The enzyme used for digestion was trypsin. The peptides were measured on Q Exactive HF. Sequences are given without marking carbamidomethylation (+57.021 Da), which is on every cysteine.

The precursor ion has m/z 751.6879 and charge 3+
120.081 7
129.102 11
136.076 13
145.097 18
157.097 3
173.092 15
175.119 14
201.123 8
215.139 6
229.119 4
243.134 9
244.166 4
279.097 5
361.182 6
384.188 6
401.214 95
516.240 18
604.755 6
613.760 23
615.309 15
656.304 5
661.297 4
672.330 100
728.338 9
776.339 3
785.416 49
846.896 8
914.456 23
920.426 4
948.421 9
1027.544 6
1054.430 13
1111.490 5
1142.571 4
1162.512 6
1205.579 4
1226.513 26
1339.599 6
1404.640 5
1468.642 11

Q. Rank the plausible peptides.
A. TAGTM(ox)HIGYYDLELGVDPER
ID confidence: confident, 99%
Alternative assignments: none close

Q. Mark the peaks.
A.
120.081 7 n/a
129.102 11 int. GV-CO
136.076 13 immonium Y
145.097 18 a2
157.097 3 int. GV
173.092 15 b2
175.119 14 y1
201.123 8 int. DL-CO
215.139 6 int. LE-CO
229.119 4 int. DL
243.134 9 int. LE
244.166 4 n/a
279.097 5 int. YD
361.182 6 n/a
384.188 6 y3-NH3
401.214 95 y3
516.240 18 y4
604.755 6 b11-H2O++
613.760 23 b11++
615.309 15 y5
656.304 5 n/a
661.297 4 b12-H2O++
672.330 100 y6
728.338 9 b7
776.339 3 n/a
785.416 49 y7
846.896 8 n/a
914.456 23 y8
920.426 4 a9
948.421 9 b9
1027.544 6 y9
1054.430 13 n/a
1111.490 5 b10
1142.571 4 y10
1162.512 6 b11-CH4SO
1205.579 4 n/a
1226.513 26 b11
1339.599 6 b12
1404.640 5 b13-CH4SO
1468.642 11 b13

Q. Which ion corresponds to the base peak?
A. The ion y6 gives the peak at m/z 672.330; it corresponds to the last 6 residues (GVDPER), charge 1+.